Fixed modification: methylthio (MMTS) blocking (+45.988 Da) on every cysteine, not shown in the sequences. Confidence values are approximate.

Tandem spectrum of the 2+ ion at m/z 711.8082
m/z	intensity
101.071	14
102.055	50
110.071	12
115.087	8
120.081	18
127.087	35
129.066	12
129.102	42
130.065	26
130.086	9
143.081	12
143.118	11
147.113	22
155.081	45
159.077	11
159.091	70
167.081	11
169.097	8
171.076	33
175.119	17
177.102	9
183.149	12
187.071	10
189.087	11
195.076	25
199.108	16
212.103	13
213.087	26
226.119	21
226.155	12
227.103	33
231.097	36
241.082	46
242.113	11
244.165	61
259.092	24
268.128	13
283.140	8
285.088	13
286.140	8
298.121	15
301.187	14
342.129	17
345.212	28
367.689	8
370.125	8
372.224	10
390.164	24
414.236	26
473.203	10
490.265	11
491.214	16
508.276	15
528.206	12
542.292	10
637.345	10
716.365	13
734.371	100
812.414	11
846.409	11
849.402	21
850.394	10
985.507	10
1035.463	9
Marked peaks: {"y6": 734.371, "imm W": 159.091, "y2": 244.165, "a1": 102.055, "b2-H2O": 241.082, "y1-H2O": 129.102, "a2": 231.097, "int(PE)": 227.103, "y3": 345.212, "int(DP)": 213.087, "b2": 259.092, "int(PEY)": 390.164, "y1": 147.113, "y7": 849.402, "int(DPE)": 342.129, "int(PEYT)": 491.214, "int(TP)": 199.108, "y4": 508.276, "y6-H2O": 716.365, "y2-H2O": 226.155, "int(EWDP)": 528.206, "y4-H2O": 490.265, "y1-NH3": 130.086, "y6++": 367.689, "b3-H2O": 370.125}
Suggested sequence: EEEWDPEYTPK
Match confidence: high
Molecular formula: C64H87N13O24
Mass error: +2.2 ppm
Intensity explained: 56%
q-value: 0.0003
Residues the ladder does not order: E3-W4, P6-E7

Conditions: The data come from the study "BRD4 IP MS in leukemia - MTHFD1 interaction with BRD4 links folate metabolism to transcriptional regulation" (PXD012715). Species: Homo sapiens. The sample: material: nuclear extract of leukemia cells; treatment: IgG control pull-down; extract: BRD4 immunopurification, on-bead digest. Protease: trypsin. Measured on Q Exactive (HCD).